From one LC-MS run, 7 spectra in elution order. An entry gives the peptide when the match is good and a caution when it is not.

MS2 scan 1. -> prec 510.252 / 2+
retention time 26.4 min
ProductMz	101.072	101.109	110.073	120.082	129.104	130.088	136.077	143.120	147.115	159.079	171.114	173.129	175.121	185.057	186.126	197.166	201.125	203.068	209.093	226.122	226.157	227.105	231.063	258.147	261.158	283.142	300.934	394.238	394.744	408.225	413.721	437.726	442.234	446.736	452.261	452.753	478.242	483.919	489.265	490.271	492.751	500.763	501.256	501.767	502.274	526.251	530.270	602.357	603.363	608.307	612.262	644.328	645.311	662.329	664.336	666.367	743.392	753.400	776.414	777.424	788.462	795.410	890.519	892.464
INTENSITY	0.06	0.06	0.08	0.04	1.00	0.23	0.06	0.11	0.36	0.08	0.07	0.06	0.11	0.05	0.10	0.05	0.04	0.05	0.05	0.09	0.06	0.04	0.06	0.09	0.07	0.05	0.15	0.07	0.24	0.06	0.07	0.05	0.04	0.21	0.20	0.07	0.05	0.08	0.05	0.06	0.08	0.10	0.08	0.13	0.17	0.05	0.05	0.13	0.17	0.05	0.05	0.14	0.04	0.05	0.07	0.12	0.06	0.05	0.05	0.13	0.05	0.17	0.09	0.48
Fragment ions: 147.12 is y(1) +K | 261.16 is y(2) +N | 408.23 is y(3) +F | 608.31 is y(5) +AE | 226.12 is b(2) +KD[Dehydrated] | 283.14 is b(3) +G | 612.26 is b(6) +EAE | 129.10 is y(1)-18 | 130.09 is y(1)-17 | 209.09 is b(2)-17 | 101.11 is a(1) | 120.08 is immonium F
Plausible peptides:
1) KD[Dehydrated]GEAEFNK | 75%
2) KDGE[Dehydrated]AEFNK | 10%
The doubt is over which residue is modified.

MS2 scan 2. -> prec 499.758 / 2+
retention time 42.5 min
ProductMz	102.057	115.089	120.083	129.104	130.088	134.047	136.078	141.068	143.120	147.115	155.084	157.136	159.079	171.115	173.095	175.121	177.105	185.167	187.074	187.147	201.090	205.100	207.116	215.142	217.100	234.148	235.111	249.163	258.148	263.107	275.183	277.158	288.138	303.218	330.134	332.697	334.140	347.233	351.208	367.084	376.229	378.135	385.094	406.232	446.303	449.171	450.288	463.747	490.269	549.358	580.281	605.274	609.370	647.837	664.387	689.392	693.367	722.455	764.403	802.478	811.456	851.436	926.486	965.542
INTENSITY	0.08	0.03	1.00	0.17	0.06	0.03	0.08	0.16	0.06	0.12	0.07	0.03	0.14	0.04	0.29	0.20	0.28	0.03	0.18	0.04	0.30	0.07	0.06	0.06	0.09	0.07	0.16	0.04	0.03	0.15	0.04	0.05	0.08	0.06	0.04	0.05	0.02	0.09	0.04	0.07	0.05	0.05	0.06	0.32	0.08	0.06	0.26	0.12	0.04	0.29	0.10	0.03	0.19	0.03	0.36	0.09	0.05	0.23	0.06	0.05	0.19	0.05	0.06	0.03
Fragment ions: 147.12 is y(1) +K | 351.21 is y(3) +GF | 580.28 is y(6) +GGD | 693.37 is y(7) +I | 764.40 is y(8) +A | 851.44 is y(9) +S | 235.11 is b(2) +FS | 129.10 is y(1)-18 | 130.09 is y(1)-17 | 277.16 is y(2)-17 | 217.10 is b(2)-18 | 288.14 is b(3)-18 | 207.12 is a(2) | 120.08 is immonium F
Plausible peptides:
1) FSAIGGDGFK | 95%

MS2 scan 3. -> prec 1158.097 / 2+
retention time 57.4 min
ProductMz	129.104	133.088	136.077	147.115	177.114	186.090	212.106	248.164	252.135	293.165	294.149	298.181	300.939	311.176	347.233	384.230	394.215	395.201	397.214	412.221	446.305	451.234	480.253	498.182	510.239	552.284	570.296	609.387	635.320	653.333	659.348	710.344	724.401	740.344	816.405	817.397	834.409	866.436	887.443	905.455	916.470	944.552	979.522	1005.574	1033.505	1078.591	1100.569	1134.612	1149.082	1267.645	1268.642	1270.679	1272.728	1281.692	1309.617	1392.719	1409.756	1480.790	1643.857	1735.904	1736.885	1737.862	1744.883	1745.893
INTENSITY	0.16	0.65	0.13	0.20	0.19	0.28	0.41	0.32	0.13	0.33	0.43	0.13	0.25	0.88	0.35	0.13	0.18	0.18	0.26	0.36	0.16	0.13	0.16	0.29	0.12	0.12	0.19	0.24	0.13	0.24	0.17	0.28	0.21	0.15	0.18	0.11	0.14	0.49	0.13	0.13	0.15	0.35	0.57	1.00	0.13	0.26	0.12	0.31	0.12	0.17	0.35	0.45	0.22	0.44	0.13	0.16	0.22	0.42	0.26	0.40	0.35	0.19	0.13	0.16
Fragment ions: 147.12 is y(1) +K | 248.16 is y(2) +T | 347.23 is y(3) +V | 446.31 is y(4) +V | 724.40 is y(6) +DY | 1005.57 is y(9) +PAL | 1134.61 is y(10) +E | 1281.69 is y(11) +F | 1409.76 is y(12) +Q | 1480.79 is y(13) +A | 1643.86 is y(14) +Y | 1744.88 is y(15) +T | 1100.57 is y(20)^2 | 212.11 is b(2) +NP | 311.18 is b(3) +V | 412.22 is b(4) +T | 570.30 is b(6) +GT | 834.41 is b(8) +TY | 905.46 is b(9) +A | 1033.51 is b(10) +Q | 1309.62 is b(12) +FE | 129.10 is y(1)-18 | 1392.72 is y(12)-17 | 293.17 is b(3)-18 | 294.15 is b(3)-17 | 394.22 is b(4)-18 | 395.20 is b(4)-17 | 451.23 is b(5)-18 | 552.28 is b(6)-18 | 653.33 is b(7)-18 | 816.41 is b(8)-18 | 887.44 is b(9)-18 | 384.23 is a(4) | 1149.08 is parent-17^2 | 298.18 is int PVT | 397.21 is int PALD | 510.24 is int YAQF | 659.35 is int PALDYV | 136.08 is immonium Y | 1745.89 is y(15) M+1
Plausible peptides:
1) NPVTGTTYAQFEPALDYVVTK as its M+1 isotope | 99%

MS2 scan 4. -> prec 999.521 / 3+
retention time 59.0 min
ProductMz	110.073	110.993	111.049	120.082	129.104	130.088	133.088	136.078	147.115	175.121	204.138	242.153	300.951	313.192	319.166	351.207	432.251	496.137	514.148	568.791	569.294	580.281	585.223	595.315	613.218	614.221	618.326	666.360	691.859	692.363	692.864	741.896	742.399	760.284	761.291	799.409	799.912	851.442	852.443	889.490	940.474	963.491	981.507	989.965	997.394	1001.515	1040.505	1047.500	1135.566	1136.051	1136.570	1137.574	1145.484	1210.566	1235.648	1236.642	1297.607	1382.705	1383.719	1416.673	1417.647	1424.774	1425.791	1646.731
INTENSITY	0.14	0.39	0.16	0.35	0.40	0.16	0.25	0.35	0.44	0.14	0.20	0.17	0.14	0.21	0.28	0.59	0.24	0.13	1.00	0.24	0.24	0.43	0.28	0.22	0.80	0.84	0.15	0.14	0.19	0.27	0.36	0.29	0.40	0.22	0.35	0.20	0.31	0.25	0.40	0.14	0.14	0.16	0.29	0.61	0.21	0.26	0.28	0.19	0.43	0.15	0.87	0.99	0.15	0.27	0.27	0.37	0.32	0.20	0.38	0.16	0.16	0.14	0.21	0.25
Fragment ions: 147.12 is y(1) +K | 204.14 is y(2) +G | 319.17 is y(3) +D | 432.25 is y(4) +I | 595.32 is y(5) +Y | 666.36 is y(6) +A | 981.51 is y(9) +DSL | 1210.57 is y(11) +ND | 1297.61 is y(12) +S | 129.10 is y(1)-18 | 130.09 is y(1)-17 | 963.49 is y(9)-18 | 136.08 is immonium Y
Plausible peptides:
1) KIDGIVLEEPSALAYVSNDDSLAYIDGK as its M+1 isotope | 90%

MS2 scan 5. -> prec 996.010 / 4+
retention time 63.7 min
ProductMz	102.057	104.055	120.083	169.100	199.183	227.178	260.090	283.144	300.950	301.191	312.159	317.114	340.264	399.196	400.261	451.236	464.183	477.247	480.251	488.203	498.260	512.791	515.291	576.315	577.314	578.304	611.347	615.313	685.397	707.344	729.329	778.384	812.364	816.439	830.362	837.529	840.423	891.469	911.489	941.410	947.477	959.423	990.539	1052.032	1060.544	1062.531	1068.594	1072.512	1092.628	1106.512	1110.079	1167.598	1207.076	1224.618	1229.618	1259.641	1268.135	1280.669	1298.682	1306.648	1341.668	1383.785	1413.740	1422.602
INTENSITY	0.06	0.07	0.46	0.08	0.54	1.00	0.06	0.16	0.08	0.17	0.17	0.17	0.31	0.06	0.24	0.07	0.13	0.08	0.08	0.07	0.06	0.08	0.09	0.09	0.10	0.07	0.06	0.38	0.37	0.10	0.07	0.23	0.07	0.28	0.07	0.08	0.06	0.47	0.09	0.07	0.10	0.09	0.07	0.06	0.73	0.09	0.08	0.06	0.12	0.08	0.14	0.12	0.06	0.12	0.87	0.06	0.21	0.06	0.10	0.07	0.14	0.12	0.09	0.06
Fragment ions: 301.19 is y(3) +GPK | 400.26 is y(4) +V | 515.29 is y(5) +D | 685.40 is y(7) +GL | 816.44 is y(8) +M | 947.48 is y(9) +M | 1229.62 is y(12) +PAN | 615.31 is y(12)^2 | 1413.74 is y(14) +AI | 840.42 is y(16)^2 +HE | 1060.54 is y(20)^2 | 1110.08 is y(21)^2 +V | 1167.60 is y(22)^2 +D | 1224.62 is y(23)^2 +N | 1268.14 is y(24)^2 +S | 1341.67 is y(25)^2 +F | 227.18 is b(2) +LI | 340.26 is b(3) +L | 1068.59 is b(10) | 1298.68 is b(12) +TE | 498.26 is y(5)-17 | 611.35 is y(6)-17 | 1052.03 is y(20)-17^2 | 1280.67 is b(12)-18 | 199.18 is a(2) | 169.10 is int PA | 283.14 is int PAN | 312.16 is int PVD | 317.11 is int SND | 399.20 is int PVDS | 451.24 is int IHEA | 464.18 is int FSND | 578.30 is int PTEIH | 707.34 is int PTEIHE | 102.06 is immonium E | 104.06 is immonium M | 120.08 is immonium F
Plausible peptides:
1) LILPVDSVC[Carbamidomethyl]ATEFSNDVPTEIHEAIPANMMGLDVGPK as its M+1 isotope | 99%

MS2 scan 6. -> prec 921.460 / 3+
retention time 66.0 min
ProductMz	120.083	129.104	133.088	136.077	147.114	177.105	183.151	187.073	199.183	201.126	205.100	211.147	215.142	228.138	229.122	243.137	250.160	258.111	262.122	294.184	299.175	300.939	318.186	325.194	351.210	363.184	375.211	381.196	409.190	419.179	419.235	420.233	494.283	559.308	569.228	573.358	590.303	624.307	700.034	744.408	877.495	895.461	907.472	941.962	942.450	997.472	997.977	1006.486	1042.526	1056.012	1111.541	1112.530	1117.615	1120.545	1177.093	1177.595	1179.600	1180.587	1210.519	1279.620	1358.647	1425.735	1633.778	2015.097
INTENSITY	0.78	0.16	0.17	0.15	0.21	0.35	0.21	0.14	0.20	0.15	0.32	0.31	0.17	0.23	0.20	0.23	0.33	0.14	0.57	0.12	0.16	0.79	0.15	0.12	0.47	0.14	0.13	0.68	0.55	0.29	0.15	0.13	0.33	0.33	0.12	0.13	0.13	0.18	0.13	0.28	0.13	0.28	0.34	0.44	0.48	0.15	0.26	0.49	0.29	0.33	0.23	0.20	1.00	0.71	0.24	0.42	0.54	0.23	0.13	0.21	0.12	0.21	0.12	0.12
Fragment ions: 147.11 is y(1) +K | 294.18 is y(2) +F | 351.21 is y(3) +G | 624.31 is y(6) +TGD | 895.46 is y(9) +SAI | 1042.53 is y(10) +F | 1179.60 is y(11) +H | 590.30 is y(11)^2 | 1425.74 is y(13) +FV | 941.96 is y(18)^2 | 1006.49 is y(19)^2 +E | 1056.01 is y(20)^2 +V | 1120.55 is y(21)^2 +E | 1177.09 is y(22)^2 +I | 205.10 is b(2) +GF | 262.12 is b(3) +G | 409.19 is b(4) +F | 129.10 is y(1)-18 | 997.47 is y(19)-18^2 | 997.98 is y(19)-17^2 | 1111.54 is y(21)-18^2 | 177.11 is a(2) | 381.20 is a(4) | 187.07 is int EG | 201.13 is int EV-28 | 215.14 is int IT | 229.12 is int EV | 243.14 is int IE | 318.19 is int GFI | 419.24 is int FSAI | 120.08 is immonium F | 1177.60 is y(22)^2 M+1
Plausible peptides:
1) GFGFIEVEGGEDVFVHFSAITGDGFK as its M+1 isotope | 99%

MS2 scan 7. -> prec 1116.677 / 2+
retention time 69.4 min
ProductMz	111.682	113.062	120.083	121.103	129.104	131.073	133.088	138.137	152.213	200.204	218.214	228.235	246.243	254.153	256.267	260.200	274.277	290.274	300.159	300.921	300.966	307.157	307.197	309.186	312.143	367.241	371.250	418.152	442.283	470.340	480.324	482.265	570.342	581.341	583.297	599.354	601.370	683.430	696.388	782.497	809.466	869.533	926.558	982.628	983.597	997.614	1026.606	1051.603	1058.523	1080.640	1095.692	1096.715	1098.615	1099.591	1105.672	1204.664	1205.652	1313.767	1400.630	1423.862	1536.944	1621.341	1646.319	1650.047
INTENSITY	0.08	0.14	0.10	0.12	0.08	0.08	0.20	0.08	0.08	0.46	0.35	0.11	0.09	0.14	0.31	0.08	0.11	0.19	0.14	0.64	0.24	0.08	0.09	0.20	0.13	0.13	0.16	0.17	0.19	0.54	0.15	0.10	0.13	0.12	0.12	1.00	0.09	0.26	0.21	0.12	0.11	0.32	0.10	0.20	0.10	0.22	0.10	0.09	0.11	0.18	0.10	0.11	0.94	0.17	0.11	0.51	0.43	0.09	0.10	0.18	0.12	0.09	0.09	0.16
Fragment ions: 260.20 is y(2) +LK | 470.34 is y(4) +PL | 926.56 is y(9) | 997.61 is y(10) +A | 1423.86 is y(14) | 1536.94 is y(15) +I | 1650.05 is y(16) +L | 583.30 is b(6) | 696.39 is b(7) +L | 809.47 is b(8) +I | 1051.60 is b(10) +LE | 129.10 is y(1)-18 | 312.14 is b(3)-18
Plausible peptides:
1) PTMPGVLILEALAQAGSIPLLK | 90%

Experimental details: Sample conditions: material: bacterial cells; medium: meat simulation medium; time: exponential growth phase. Digestion was done with trypsin. Instrument = Q Exactive HF-X; fragmentation = HCD.